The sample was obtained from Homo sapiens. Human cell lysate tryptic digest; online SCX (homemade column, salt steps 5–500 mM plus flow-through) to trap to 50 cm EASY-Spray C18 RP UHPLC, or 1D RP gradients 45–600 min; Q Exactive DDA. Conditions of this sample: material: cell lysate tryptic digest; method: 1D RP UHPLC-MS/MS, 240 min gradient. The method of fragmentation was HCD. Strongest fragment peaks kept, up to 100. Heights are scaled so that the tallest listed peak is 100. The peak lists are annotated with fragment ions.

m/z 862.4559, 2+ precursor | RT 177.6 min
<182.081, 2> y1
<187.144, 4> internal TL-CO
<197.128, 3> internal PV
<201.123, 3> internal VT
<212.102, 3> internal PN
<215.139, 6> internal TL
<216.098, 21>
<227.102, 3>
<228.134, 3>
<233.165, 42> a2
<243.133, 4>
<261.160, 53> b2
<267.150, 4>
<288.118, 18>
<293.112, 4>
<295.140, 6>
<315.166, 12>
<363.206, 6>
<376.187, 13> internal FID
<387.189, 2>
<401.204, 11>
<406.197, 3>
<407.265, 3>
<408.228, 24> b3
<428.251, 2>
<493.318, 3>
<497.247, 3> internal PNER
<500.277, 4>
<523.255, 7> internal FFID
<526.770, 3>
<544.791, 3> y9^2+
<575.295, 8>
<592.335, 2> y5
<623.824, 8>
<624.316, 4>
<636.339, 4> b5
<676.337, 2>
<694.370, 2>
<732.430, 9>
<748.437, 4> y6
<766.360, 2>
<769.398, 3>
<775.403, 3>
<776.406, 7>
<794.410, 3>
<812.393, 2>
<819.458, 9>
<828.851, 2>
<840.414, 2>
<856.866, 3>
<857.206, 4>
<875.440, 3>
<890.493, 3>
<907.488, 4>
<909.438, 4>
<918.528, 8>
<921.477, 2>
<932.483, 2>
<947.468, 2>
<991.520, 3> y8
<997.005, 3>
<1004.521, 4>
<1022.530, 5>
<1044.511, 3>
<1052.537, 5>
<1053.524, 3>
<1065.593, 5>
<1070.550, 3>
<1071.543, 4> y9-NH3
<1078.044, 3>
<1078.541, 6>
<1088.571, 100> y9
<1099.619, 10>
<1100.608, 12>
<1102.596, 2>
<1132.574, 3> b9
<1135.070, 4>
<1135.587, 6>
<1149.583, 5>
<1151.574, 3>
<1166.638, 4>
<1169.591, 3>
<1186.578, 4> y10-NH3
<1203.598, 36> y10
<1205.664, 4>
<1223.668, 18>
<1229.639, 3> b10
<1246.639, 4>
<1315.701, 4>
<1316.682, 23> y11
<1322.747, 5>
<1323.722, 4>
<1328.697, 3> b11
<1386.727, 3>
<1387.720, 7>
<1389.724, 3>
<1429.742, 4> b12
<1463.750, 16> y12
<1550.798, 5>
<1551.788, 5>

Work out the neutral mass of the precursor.
That works out to 1722.897 Da: (m/z − 1.00728) × 2.

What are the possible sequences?
IFFIDPNERPVTLY
Posterior probability: 99%

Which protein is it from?
YEATS domain-containing protein 4 (YEATS4, O95619), residues 102 to 115.